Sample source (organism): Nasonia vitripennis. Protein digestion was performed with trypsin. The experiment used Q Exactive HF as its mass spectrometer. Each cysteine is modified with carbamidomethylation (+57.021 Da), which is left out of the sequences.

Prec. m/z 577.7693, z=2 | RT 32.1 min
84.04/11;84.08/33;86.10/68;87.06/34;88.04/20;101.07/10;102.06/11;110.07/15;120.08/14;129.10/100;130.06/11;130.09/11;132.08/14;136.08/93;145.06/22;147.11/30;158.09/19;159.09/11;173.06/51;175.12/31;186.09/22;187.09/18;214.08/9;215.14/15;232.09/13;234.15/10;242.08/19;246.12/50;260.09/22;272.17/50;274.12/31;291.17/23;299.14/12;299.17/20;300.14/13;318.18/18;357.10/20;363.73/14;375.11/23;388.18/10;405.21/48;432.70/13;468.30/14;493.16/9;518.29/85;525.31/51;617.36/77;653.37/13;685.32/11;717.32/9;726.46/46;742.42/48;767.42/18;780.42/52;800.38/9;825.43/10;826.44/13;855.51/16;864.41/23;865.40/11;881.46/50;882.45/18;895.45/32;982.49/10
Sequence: DGSDYVINGSK [99%]
Chemical formula: C48H75N13O20; Theoretical neutral mass: 1153.5251 Da; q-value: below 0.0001; From protein: Short/branched chain specific acyl-CoA dehydrogenase, mitochondrial (A0A7M7G5K5); Position in protein: 178-188; Organism: Nasonia vitripennis; Observed mass: 1153.524 Da; Residues whose order the peaks leave open: D1-G2
Fragment assignments: 84.08 = immonium K-NH3; 86.10 = immonium L/I; 87.06 = immonium N; 88.04 = a1; 129.10 = y1-H2O; 130.09 = y1-NH3; 136.08 = immonium Y; 145.06 = a2; 147.11 = y1; 173.06 = b2; 232.09 = a3; 234.15 = y2; 242.08 = b3-H2O; 260.09 = b3; 291.17 = y3; 357.10 = b4-H2O; 375.11 = b4; 388.18 = y4-NH3; 405.21 = y4; 518.29 = y5; 617.36 = y6; 780.42 = y7; 895.45 = y8; 982.49 = y9